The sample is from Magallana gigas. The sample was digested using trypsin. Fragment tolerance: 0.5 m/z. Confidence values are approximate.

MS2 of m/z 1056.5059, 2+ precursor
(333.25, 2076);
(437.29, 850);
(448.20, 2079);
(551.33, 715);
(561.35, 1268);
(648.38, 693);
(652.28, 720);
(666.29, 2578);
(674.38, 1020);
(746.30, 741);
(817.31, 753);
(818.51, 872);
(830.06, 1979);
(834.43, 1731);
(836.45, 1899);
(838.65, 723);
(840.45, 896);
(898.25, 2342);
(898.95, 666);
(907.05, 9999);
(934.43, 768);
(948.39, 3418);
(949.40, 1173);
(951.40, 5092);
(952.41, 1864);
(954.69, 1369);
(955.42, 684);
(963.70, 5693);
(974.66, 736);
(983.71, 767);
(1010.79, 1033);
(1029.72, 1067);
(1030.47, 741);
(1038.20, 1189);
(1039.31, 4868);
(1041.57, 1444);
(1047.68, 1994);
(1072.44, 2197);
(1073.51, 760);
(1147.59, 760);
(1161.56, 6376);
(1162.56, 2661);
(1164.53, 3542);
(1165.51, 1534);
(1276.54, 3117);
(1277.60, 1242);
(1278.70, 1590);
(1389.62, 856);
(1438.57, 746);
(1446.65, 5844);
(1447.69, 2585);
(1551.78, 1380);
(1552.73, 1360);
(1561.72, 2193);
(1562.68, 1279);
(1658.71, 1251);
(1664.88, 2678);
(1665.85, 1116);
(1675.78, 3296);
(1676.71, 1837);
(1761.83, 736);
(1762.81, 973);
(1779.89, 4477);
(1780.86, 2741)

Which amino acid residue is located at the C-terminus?
Lysine, symbol K.

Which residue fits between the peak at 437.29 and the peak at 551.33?
Gap 114.04: asparagine (N), residue mass 114.04.

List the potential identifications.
{"SVLHNDGLDNVNC[Carbamidomethyl]LIDGEK": "confident"}

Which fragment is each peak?
y3+ 333.25; b4+ 437.29; y4+ 448.20; b5+ 551.33; y5+ 561.35; b6-H2O+ 648.38; b6+ 666.29; y6+ 674.38; y7-NH3+ 817.31; b8-H2O+ 818.51; y7+ 834.43; b8+ 836.45; y15++ 838.65; y16++ 907.05; b9-NH3+ 934.43; y8+ 948.39; y8+ iso1 949.40; b9+ 951.40; b9+ iso1 952.41; y17-H2O++ 954.69; y17++ 963.70; b18++ 983.71; y9-NH3+ 1030.47; parent-H2O++ 1047.68; b11-NH3+ 1147.59; y10+ 1161.56; y10+ iso1 1162.56; b11+ 1164.53; b11+ iso1 1165.51; y11+ 1276.54; y11+ iso1 1277.60; b12+ 1278.70; y12+ 1389.62; b13+ 1438.57; y13+ 1446.65; y13+ iso1 1447.69; b14+ 1551.78; b14+ iso1 1552.73; y14+ 1561.72; y14+ iso1 1562.68; y15-NH3+ 1658.71; b15+ 1664.88; b15+ iso1 1665.85; y15+ 1675.78; y15+ iso1 1676.71; b16-H2O+ 1761.83; b16-NH3+ 1762.81; b16+ 1779.89; b16+ iso1 1780.86

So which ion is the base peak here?
m/z 907.05: y16++, the last 16 residues (HNDGLDNVNCLIDGEK), charge 2+.

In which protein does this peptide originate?
Uncharacterized protein (A0A8W8IC03), residues 168 to 186; it is shared, with other genes numbering 1.

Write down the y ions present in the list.
y3, y4, y5, y6, y7, y8, y10, y11, y12, y13, y14, y15, y16 and y17.

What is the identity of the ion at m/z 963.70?
m/z 963.70: y17++, the last 17 residues (LHNDGLDNVNCLIDGEK), charge 2+.